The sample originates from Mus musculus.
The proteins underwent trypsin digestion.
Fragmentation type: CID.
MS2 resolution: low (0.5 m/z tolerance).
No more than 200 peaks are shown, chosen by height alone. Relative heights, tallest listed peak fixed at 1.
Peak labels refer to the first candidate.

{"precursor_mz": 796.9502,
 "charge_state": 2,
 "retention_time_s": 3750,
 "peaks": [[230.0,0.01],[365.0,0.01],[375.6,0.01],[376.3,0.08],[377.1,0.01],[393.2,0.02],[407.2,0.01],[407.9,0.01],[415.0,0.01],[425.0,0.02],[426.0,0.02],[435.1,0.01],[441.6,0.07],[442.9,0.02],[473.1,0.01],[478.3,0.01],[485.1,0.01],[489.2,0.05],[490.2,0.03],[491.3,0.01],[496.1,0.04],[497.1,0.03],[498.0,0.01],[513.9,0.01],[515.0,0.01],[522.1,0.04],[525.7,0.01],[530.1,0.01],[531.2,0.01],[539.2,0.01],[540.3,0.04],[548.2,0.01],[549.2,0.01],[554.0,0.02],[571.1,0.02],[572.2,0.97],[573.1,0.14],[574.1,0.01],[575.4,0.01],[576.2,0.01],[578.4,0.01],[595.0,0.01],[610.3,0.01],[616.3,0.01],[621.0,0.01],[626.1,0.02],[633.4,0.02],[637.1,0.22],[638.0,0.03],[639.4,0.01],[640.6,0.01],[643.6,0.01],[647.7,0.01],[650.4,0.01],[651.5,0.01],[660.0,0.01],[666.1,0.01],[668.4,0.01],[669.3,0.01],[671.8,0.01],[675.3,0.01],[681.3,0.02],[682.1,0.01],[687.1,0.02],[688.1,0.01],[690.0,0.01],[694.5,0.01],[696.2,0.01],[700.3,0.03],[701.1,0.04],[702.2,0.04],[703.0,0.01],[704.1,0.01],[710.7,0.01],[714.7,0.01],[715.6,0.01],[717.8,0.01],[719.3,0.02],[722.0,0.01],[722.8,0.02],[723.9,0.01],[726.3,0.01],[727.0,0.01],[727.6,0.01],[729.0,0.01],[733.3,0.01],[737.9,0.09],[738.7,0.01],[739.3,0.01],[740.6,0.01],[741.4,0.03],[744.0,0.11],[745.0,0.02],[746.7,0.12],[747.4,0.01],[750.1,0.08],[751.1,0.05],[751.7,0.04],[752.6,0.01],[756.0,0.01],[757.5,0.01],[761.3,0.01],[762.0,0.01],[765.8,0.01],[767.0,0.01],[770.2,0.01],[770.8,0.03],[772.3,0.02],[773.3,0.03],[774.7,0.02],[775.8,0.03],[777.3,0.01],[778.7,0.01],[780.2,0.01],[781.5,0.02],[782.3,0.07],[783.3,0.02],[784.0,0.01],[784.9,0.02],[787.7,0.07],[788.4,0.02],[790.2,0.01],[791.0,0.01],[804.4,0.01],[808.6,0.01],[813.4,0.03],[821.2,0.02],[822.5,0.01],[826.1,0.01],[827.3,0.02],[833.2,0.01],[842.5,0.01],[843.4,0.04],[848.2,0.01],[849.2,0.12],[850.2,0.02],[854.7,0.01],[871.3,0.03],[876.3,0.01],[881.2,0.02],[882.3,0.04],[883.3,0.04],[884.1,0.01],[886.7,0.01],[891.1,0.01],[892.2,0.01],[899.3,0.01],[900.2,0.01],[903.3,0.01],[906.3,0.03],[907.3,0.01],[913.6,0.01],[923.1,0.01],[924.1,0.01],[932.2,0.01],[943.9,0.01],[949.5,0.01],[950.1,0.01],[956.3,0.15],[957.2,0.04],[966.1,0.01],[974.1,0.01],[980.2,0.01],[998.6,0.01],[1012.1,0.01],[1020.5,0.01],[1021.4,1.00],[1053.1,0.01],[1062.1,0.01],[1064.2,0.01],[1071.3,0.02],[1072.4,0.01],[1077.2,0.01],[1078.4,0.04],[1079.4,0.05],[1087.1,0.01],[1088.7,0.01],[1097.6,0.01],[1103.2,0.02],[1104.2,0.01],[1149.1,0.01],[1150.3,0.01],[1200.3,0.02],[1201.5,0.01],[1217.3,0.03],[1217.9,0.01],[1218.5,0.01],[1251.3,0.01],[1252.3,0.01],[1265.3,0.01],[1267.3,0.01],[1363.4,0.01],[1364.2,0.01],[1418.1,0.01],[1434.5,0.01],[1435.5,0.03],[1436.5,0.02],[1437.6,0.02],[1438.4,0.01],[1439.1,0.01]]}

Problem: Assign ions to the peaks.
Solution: y1 +K[TMT6plex] at 376.3, y3 +PV at 572.2, y5 +GD at 744.0, y6 +V at 843.4, y7 +L at 956.3, y8 +D at 1071.3, b1 +[TMT6plex]-Y at 393.2, b2 +E at 522.1, b3 +D at 637.1, b4 +L at 750.1, b5 +V at 849.2, b6 +G at 906.3, b7 +D at 1021.4, b9 +PV at 1217.3, a5 at 821.2, p-H2O++ at 787.7, y1 13C at 377.1, y3 13C at 573.1, b3 13C at 638.0, y5 13C at 745.0, b4 13C at 751.1, b5 13C at 850.2, b6 13C at 907.3, y7 13C at 957.2, y8 13C at 1072.4

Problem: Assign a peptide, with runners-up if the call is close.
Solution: [TMT6plex]-YEDLVGDPVK[TMT6plex]
ID confidence: almost certain

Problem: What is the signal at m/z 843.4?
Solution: m/z: 843.4 | Ion: y6 | Description: the last 6 residues (VGDPVK), charge 1+